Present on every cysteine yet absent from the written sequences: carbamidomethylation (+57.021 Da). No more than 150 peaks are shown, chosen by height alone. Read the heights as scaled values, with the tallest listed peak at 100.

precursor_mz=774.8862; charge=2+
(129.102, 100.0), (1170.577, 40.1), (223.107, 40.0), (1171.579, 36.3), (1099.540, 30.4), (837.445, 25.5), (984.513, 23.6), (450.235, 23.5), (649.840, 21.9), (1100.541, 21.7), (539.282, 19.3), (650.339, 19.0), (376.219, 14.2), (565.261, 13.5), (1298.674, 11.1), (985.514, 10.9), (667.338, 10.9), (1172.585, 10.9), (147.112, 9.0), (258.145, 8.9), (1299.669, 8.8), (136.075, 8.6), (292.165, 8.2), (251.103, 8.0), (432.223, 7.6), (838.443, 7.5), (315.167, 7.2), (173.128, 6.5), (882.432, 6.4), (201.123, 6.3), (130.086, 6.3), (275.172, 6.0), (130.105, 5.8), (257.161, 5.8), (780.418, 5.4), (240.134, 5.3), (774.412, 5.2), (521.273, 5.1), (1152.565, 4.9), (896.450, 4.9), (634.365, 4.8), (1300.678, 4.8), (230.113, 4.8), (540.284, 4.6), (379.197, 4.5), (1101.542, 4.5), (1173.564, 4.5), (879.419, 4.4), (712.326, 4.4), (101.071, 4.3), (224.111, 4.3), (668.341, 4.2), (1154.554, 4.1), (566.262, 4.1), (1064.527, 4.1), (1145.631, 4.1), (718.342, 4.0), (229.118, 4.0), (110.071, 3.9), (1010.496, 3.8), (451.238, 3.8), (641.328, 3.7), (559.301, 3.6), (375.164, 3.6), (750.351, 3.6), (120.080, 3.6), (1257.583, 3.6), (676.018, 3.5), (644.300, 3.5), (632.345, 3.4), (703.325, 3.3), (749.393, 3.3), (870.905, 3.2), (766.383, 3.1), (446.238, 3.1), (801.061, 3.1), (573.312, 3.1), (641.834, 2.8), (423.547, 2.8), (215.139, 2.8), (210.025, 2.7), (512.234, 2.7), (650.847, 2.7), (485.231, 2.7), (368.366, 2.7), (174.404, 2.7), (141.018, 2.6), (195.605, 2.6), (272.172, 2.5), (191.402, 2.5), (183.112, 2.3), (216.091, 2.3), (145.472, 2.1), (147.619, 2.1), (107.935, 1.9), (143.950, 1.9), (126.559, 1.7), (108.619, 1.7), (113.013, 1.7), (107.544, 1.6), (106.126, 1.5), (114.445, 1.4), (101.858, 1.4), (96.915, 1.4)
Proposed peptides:
  SYKADFGLQYTQK - 0.99
PTMs: none; Explained intensity: 81%; Precursor neutral mass: 1547.758 Da; Order not fixed by the main ion series: S1-Y2
Ion assignments:
101.071 → Q immonium
120.080 → F immonium
129.102 → y1-H2O
130.086 → y1-NH3
130.105 → y1-H2O iso1
136.075 → Y immonium
147.112 → y1
223.107 → a2
224.111 → a2 iso1
230.113 → int TQ
251.103 → b2
257.161 → y2-H2O
258.145 → y2-NH3
275.172 → y2
292.165 → int YK
315.167 → int KAD
376.219 → y3
379.197 → b3
432.223 → b4-H2O
446.238 → int FGLQ
450.235 → b4
451.238 → b4 iso1
521.273 → y4-H2O
539.282 → y4
540.284 → y4 iso1
565.261 → b5
566.262 → b5 iso1
641.328 → y11-NH3^2
641.834 → y11-NH3^2 iso1
649.840 → y11^2
650.339 → y11^2 iso1
667.338 → y5
668.341 → y5 iso1
712.326 → b6
780.418 → y6
837.445 → y7
838.443 → y7 iso1
882.432 → b8
984.513 → y8
985.514 → y8 iso1
1010.496 → b9
1099.540 → y9
1100.541 → y9 iso1
1101.542 → y9 iso2
1152.565 → y10-H2O
1170.577 → y10
1171.579 → y10 iso1
1172.585 → y10 iso2
1173.564 → b10
1257.583 → b11-NH3
1298.674 → y11
1299.669 → y11 iso1
1300.678 → y11 iso2

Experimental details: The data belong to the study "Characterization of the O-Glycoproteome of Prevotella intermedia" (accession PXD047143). The analysed material came from Prevotella intermedia ATCC 25611 = DSM 20706. Recorded for this sample: strain: ATCC 25611. Cleaved with trypsin. The instrument was Orbitrap Fusion Lumos.